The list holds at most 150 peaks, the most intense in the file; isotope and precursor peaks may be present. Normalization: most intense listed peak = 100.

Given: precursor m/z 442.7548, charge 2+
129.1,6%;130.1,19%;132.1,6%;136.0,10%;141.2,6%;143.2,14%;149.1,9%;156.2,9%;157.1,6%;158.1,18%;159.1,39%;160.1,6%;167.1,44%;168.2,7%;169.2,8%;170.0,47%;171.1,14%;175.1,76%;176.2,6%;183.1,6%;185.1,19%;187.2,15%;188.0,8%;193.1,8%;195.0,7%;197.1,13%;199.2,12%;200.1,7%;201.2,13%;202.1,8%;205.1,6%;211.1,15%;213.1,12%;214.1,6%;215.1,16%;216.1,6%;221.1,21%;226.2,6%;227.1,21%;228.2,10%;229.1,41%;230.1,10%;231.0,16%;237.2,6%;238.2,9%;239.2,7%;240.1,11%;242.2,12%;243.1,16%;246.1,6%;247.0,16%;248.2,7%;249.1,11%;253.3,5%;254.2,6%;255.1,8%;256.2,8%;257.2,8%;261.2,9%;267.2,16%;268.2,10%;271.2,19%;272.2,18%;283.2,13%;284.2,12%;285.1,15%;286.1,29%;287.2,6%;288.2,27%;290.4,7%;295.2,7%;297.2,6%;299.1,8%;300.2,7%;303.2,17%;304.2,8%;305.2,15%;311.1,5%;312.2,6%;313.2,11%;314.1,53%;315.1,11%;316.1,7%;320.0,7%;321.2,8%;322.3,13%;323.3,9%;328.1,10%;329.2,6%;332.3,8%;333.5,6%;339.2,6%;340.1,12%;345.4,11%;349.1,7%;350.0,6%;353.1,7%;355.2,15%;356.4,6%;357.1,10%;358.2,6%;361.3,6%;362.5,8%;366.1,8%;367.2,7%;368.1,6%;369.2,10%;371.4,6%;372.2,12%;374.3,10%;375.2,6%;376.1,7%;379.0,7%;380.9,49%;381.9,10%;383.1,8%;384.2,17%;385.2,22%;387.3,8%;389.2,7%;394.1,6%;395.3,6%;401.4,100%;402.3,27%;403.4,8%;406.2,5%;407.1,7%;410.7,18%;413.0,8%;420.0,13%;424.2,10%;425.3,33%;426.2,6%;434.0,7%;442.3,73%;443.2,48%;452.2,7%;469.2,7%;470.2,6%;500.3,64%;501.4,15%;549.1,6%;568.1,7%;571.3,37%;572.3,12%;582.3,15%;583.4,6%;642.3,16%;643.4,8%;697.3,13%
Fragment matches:
401.4  y3
175.1  y1
500.3  y4
314.1  b3
571.3  y5
288.2  y2
402.3  y3 isotope
385.2  b4
271.2  y2-NH3
158.1  y1-NH3
642.3  y6
243.1  b2
215.1  a2
501.4  y4 isotope
572.3  y5 isotope
643.4  y6 isotope
226.2  b2-NH3
297.2  b3-NH3
Call: [Ammonia-loss]-QMAAVLLR
Estimated probability: 0.99
Elemental formula: C39H69N11O10S | Precursor error: +0.1 ppm | Cleavages seen: 6 of 7 | Observed mass: 883.495 Da

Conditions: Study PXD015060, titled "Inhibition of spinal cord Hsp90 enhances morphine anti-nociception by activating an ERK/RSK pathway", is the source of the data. The sample originates from Mus musculus. Conditions of this sample: material: spinal cord lysate; extract: SDS-PAGE gel slice, in-gel trypsin digest. Spectra were acquired on Orbitrap Fusion Lumos. Fragment m/z values are accurate only to about 0.5.